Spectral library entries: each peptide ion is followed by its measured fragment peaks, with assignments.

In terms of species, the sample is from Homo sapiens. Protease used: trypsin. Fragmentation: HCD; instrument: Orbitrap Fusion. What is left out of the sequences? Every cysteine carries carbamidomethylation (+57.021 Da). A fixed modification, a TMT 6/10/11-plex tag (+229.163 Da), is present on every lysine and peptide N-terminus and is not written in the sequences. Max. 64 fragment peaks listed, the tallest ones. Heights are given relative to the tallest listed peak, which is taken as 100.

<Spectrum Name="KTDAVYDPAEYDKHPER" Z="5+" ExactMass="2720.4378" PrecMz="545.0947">
<moz>102.055 110.071 136.076 141.102 169.097 173.460 175.119 230.170 248.181 279.097 298.140 376.275 384.187 401.214 402.255 423.777 437.273 437.774 439.231 444.269 448.269 462.931 473.310 486.806 487.308 490.923 504.332 505.783 516.075 538.272 554.843 566.849 567.096 568.839 576.289 577.353 587.315 589.298 590.359 595.850 625.852 626.353 638.837 642.831 651.836 674.878 675.364 687.355 703.355 710.398 726.875 727.371 735.882 738.414 738.915 739.414 752.891 793.394 802.422 874.929 973.608 1094.574 1095.577 1097.583</moz>
<intensity>2 6 29 3 3 6 10 10 7 5 2 4 3 11 30 2 3 35 3 5 19 2 17 5 65 15 2 6 2 2 4 3 3 16 4 3 22 3 2 7 7 100 3 9 36 3 3 28 9 5 3 4 38 5 6 7 5 5 3 3 2 2 2 3</intensity>
<ion>"imm. E" "imm. H" "imm. Y" "int(PA-CO)" "int(PA)" "" "y1+" "tag ion" "" "int(YD)" "int(PAE)" "" "y3-NH3+" "y3+" "b3++" "" "" "b4++" "" "" "y5++" "" "" "" "b5++" "y10+++" "" "y6++" "" "y4+" "" "" "" "b6++" "" "" "y7++" "" "" "" "" "b7++" "" "y8-H2O++" "y8++" "b8++" "" "y9++" "" "b9++" "y10-H2O++" "y10-NH3++" "y10++" "" "" "" "" "y11++" "" "y12++" "b5+" "" "" ""</ion>
</Spectrum>
Match confidence: 99%

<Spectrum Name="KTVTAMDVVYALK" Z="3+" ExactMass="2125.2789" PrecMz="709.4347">
<moz>110.071 120.081 136.076 173.454 173.464 207.113 230.170 235.107 235.144 273.134 301.130 344.742 376.275 380.279 394.276 444.799 458.282 466.322 480.318 489.360 490.319 502.771 531.842 545.840 560.397 602.850 603.352 605.345 617.335 631.331 638.890 644.361 652.388 652.886 688.422 701.922 702.421 704.416 712.866 723.460 783.952 787.545 807.425 819.473 822.531 867.478 888.595 921.596 954.495 959.629 984.582 985.081 985.587 1004.536 1011.515 1036.623 1096.605 1124.598 1167.662 1205.697 1304.767 1339.741 1403.834 1929.448</moz>
<intensity>17 3 6 10 7 2 10 2 2 2 2 2 20 3 4 6 2 3 11 23 10 7 3 5 29 6 100 10 3 10 5 5 4 46 2 2 29 17 5 52 8 2 8 5 17 17 2 7 3 3 2 6 9 4 17 5 4 20 2 12 6 3 4 2</intensity>
<ion>"" "" "imm. Y" "" "" "int(YA-CO)" "tag ion" "int(YA)" "" "" "" "b2++" "y1+" "" "b3++" "b4++" "" "" "b5++" "y2+" "" "" "" "b6++" "y3+" "" "b7++" "" "" "" "" "" "" "b8++" "" "" "b9++" "" "" "y4+" "b10++" "b3+" "" "b11++" "y5+" "" "b4+" "y6+" "" "b5+" "" "" "" "" "" "y7+" "" "" "y8+" "b7+" "b8+" "y10+" "b9+" ""</ion>
</Spectrum>
Match confidence: 99%

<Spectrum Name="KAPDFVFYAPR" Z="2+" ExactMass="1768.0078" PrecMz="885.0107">
<moz>157.096 159.092 170.060 173.451 173.461 175.119 185.092 230.170 239.118 252.133 255.145 256.144 270.144 272.171 284.138 288.203 308.139 336.134 371.171 401.184 435.775 509.310 544.847 558.845 559.434 587.428 607.298 629.324 630.472 632.378 658.466 699.913 713.911 716.356 749.429 791.881 796.386 813.410 870.546 876.496 899.478 944.452 1015.488 1017.613 1111.564 1116.535 1116.681 1182.593 1213.589 1263.744 1300.618 1397.672 1426.816 1484.705 1497.856 1539.850 1540.851 1581.757 1582.753 1593.851 1594.865 1610.885 1611.889 1614.900</moz>
<intensity>8 31 21 8 53 13 19 31 13 7 21 14 13 11 10 74 15 12 33 6 7 10 7 15 8 33 8 10 6 37 17 6 20 7 20 7 5 100 39 11 55 28 28 8 24 13 8 28 58 11 19 54 13 39 13 9 10 8 11 5 10 40 85 37</intensity>
<ion>"" "" "" "" "" "y1+" "" "tag ion" "" "" "y2-NH3+" "" "" "y2+" "" "" "" "" "" "" "" "b5++" "" "b6++" "a1+" "b1+" "" "" "a2+" "b7++" "b2+" "" "b8++" "" "b9++" "" "" "" "b4+" "precursor-NH3++" "y7+" "" "" "b5+" "y9+" "" "b6+" "y10+" "" "b7+" "" "" "b8+" "" "b9+" "" "" "" "" "" "" "" "" ""</ion>
</Spectrum>
Match confidence: 99%

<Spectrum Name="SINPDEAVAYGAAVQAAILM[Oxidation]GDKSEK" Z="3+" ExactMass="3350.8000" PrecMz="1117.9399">
<moz>138.055 173.455 230.170 317.202 376.276 430.286 443.229 475.308 478.748 528.282 544.329 563.801 592.348 645.331 645.848 673.841 702.400 709.362 744.881 751.456 756.410 758.940 794.417 823.462 858.980 885.453 893.963 915.523 949.608 956.489 973.035 1000.078 1007.546 1032.080 1039.050 1053.050 1055.556 1064.629 1090.938 1096.275 1096.608 1111.938 1121.655 1126.595 1149.635 1204.694 1268.687 1289.657 1317.779 1346.684 1372.744 1381.776 1404.758 1417.708 1430.863 1488.755 1501.899 1565.869 1566.343 1566.858 1572.945 1587.828 1636.936 1700.996</moz>
<intensity>8 26 26 10 13 17 9 28 18 28 37 31 8 8 7 19 18 21 12 7 27 22 9 44 35 15 15 9 18 39 31 9 14 8 8 13 37 11 10 18 100 7 25 39 7 27 11 17 24 8 7 14 9 10 10 15 12 16 8 20 10 13 8 11</intensity>
<ion>"" "" "tag ion" "b1+" "y1+" "b2+" "" "y4++" "" "" "b3+" "" "y3+" "" "" "" "" "" "" "" "b5+" "" "" "" "" "b6+" "" "" "y4+" "b7+" "" "y16-CH4SO++" "" "y16++" "" "" "b8+" "y5+" "" "" "precursor-CH4SO+++" "precursor-H2O+++" "y6+" "b9+" "" "y7-CH4SO+" "y7+" "b10+" "y8-CH4SO+" "b11+" "y23-CH4SO++" "y8+" "y23++" "b12+" "y9-CH4SO+" "b13+" "y10-CH4SO+" "" "" "" "y11-CH4SO+" "b14+" "y11+" "y12-CH4SO+"</ion>
</Spectrum>
Match confidence: 99%

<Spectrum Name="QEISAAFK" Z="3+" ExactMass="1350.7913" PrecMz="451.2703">
<moz>102.055 115.087 120.081 143.081 149.535 149.548 149.555 149.561 159.076 173.458 176.160 183.113 191.118 219.113 230.113 230.142 230.170 244.139 248.181 262.175 277.678 286.684 330.233 331.254 335.192 344.197 356.713 358.229 375.273 376.275 459.276 486.267 487.271 489.360 494.756 505.318 522.342 523.344 531.312 560.398 571.364 572.361 594.381 600.355 602.353 643.399 657.367 659.394 665.419 668.375 669.377 686.386 687.388 692.350 712.417 716.394 730.430 734.441 740.414 752.451 757.424 758.425 801.468 829.462</moz>
<intensity>3 3 39 2 1 4 2 2 5 3 2 2 8 2 2 2 18 2 2 10 4 10 3 1 12 7 2 21 4 100 12 3 90 4 2 5 4 96 3 3 1 7 44 29 3 1 1 5 15 2 52 2 47 2 2 2 8 2 10 14 2 34 3 13</intensity>
<ion>"imm. E" "int(AA-CO)" "imm. F" "int(AA)" "" "" "" "" "int(SA)" "" "" "" "int(AF-CO)" "int(AF)" "int(SAA)" "" "tag ion" "" "" "y2++" "" "" "a1+" "" "" "" "" "b1+" "" "y1+" "a2+" "" "b2+" "" "" "" "" "y2+" "" "" "" "a3+" "y3+" "b3+" "" "" "" "a4+" "y4+" "" "b4-H2O+" "" "b4+" "" "" "" "a5+" "y5-H2O+" "b5-H2O+" "y5+" "" "b5+" "a6+" "b6+"</ion>
</Spectrum>
Match confidence: 99%